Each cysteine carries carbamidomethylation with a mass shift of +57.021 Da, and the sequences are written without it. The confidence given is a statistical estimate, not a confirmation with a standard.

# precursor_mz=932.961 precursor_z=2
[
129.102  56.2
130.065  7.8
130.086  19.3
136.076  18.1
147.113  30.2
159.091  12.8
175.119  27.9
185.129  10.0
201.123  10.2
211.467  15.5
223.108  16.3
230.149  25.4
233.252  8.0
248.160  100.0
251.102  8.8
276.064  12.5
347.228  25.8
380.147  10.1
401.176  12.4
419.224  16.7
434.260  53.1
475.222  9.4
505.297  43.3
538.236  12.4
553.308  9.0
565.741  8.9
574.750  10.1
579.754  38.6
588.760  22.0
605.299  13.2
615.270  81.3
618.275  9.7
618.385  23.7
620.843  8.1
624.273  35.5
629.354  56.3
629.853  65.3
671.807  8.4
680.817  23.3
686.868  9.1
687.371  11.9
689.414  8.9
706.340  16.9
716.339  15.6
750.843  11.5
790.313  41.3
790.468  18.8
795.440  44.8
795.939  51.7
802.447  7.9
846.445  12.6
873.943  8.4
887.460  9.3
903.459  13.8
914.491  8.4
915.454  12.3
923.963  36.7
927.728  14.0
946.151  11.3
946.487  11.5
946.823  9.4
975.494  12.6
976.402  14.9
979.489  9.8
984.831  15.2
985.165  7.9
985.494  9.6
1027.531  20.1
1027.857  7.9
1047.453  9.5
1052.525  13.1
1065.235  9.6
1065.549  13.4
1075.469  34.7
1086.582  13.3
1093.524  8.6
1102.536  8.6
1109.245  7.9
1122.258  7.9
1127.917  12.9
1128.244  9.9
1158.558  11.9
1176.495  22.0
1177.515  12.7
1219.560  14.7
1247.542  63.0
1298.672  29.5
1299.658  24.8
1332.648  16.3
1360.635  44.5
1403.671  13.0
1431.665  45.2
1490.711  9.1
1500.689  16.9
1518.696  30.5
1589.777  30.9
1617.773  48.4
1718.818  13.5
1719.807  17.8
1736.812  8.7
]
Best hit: CDVSRGDWVTALASVTK
Probability correct: 99%
Molecular formula: C79H129N23O27S
Calculated mass: 1863.9149 Da
Intensity explained: 62%
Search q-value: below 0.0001
Protein: Titin (Ttn, A2ASS6)
Location: 20821-20837
Precursor neutral mass: 1863.907 Da
Annotated peaks:
y1: 147.113
y2: 248.160
y3: 347.228
y4: 434.260
y5: 505.297
y6: 618.385
y7: 689.414
y8: 790.468
y15^2: 795.440
b2: 276.064
b5: 618.275
b7: 790.313
b8: 976.402
b9: 1075.469
b9^2: 538.236
b10: 1176.495
b10^2: 588.760
b11: 1247.542
b11^2: 624.273
b12: 1360.635
b12^2: 680.817
b13: 1431.665
b13^2: 716.339
b14: 1518.696
b15: 1617.773
b16: 1718.818
y1-H2O: 129.102
y1-NH3: 130.086
y2-H2O: 230.149
b10-H2O^2: 579.754
b11-H2O^2: 615.270
b12-H2O^2: 671.807
b14-H2O: 1500.689
b14-H2O^2: 750.843
a13: 1403.671
a14: 1490.711
a15: 1589.777
prec-H2O^2: 923.963
internal-AL: 185.129
internal-VT: 201.123
Imm-W: 159.091
y15^2 isotope: 795.939
b16 isotope: 1719.807

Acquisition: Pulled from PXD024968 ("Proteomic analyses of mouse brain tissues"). The sample is from Mus musculus. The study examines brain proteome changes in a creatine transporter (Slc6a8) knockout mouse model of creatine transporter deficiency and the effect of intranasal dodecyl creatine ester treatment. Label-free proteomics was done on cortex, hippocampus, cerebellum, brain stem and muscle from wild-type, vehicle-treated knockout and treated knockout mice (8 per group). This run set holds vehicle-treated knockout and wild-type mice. The protease here was trypsin. Which instrument and fragmentation? Q Exactive HF and HCD.